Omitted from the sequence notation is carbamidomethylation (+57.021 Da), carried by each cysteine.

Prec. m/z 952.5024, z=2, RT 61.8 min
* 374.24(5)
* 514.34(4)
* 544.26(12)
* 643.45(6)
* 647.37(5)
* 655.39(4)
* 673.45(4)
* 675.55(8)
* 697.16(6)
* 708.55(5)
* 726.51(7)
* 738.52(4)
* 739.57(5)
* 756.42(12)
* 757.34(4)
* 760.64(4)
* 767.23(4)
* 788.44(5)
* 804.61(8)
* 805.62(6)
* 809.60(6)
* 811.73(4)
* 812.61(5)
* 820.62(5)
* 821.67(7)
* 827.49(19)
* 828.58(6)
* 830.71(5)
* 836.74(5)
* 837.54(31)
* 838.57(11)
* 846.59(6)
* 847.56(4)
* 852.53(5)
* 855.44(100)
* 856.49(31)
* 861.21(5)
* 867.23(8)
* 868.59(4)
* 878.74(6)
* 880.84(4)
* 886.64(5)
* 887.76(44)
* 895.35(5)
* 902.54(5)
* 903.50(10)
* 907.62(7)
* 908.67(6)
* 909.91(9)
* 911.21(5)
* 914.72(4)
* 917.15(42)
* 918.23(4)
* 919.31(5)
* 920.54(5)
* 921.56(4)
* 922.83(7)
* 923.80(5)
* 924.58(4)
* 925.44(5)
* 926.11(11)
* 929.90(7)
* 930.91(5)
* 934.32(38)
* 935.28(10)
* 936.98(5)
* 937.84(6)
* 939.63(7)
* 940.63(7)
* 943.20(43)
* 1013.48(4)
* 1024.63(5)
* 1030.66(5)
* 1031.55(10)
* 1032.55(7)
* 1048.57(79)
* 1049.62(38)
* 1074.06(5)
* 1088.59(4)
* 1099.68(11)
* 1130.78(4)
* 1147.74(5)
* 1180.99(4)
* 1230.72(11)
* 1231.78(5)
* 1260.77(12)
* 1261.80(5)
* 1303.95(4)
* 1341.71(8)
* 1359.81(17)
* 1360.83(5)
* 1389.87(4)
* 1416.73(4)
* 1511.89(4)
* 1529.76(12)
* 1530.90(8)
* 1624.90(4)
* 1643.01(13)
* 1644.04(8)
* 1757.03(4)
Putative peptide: ELRDQ(deam)LVPFMEGLLNK isolated at M+1, probable
Mods: deamidation on Q5; Backbone bonds with an ion: 11 of 15; Precursor neutral mass: 1902.990 Da (M+1 peak); Stretches of unproven order: L2-D4, P8-F9, N15-K16
Fragment annotation:
y3 374.24
b4 514.34
y5 544.26
b5 643.45
y6-H2O 655.39
y6 673.45
b6-H2O 738.52
b6-NH3 739.57
b6 756.42
b6 13C 757.34
y7 804.61
a7 827.49
b7-H2O 837.54
b7 855.44
b7 13C 856.49
y15++ 887.76
precursor-H2O++ 943.20
y9-H2O 1030.66
y9-NH3 1031.55
y9-NH3 13C 1032.55
y9 1048.57
y9 13C 1049.62
b9 1099.68
y10 1147.74
b10 1230.72
b10 13C 1231.78
y11 1260.77
y11 13C 1261.80
b11-H2O 1341.71
b11 1359.81
b11 13C 1360.83
y12 1389.87
b12 1416.73
b13-H2O 1511.89
b13 1529.76
b13 13C 1530.90
b14-H2O 1624.90
b14 1643.01

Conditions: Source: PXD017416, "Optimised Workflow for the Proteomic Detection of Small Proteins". The origin of the sample is Bacillus subtilis subsp. subtilis str. 168. The sample: strain: 168 trp+; material: cells (intracellular proteins); extract: Lys-C digest; method: LTQ Orbitrap Elite, CID. Peptides were fragmented with CID. Fragment m/z values are accurate only to about 0.5.